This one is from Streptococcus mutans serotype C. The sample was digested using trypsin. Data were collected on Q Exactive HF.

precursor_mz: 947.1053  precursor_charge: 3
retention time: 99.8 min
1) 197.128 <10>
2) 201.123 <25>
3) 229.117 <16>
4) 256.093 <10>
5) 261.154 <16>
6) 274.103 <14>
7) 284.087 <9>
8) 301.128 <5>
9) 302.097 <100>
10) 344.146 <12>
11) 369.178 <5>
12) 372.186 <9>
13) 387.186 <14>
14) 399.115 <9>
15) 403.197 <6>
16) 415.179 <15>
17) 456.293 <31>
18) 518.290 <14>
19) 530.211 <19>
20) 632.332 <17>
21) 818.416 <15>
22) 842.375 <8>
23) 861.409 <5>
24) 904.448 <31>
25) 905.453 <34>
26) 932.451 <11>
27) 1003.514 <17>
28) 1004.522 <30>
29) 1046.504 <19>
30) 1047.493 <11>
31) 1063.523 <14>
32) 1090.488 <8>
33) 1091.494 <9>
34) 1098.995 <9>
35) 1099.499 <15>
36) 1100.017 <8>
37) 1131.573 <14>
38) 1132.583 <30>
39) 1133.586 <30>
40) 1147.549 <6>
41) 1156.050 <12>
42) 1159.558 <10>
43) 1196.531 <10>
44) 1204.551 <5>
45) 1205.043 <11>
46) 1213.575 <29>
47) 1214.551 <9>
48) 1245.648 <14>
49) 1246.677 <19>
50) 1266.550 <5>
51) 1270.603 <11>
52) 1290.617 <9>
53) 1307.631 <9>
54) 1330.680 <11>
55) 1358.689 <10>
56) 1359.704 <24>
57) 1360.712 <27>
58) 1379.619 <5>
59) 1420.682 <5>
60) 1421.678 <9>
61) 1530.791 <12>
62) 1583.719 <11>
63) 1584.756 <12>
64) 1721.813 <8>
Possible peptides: {"NGEIDINSFQHYNFLN(deam)NWNKENK": "65%", "NGEIDINSFQHYNFLNN(deam)WNKENK": "15%", "NGEIDINSFQHYN(deam)FLNNWNKENK": "10%"}
These differ only in where the modification sits.
Precursor neutral mass: 2838.294 Da
Matched peaks (top candidate): 261.154 [y2], 284.087 [b3-NH3], 372.186 [y3-H2O], 415.179 [GEID internal], 518.290 [y4], 632.332 [y5], 818.416 [y6], 861.409 [y13 2+], 932.451 [y7], 1047.493 [y8], 1090.488 [y17-H2O 2+], 1099.499 [y17 2+], 1147.549 [y18-NH3 2+], 1156.050 [y18 2+], 1204.551 [y19-H2O 2+], 1205.043 [y19-NH3 2+], 1213.575 [y19 2+], 1290.617 [y10-NH3], 1307.631 [y10], 1421.678 [y11], 1584.756 [y12], 1721.813 [y13]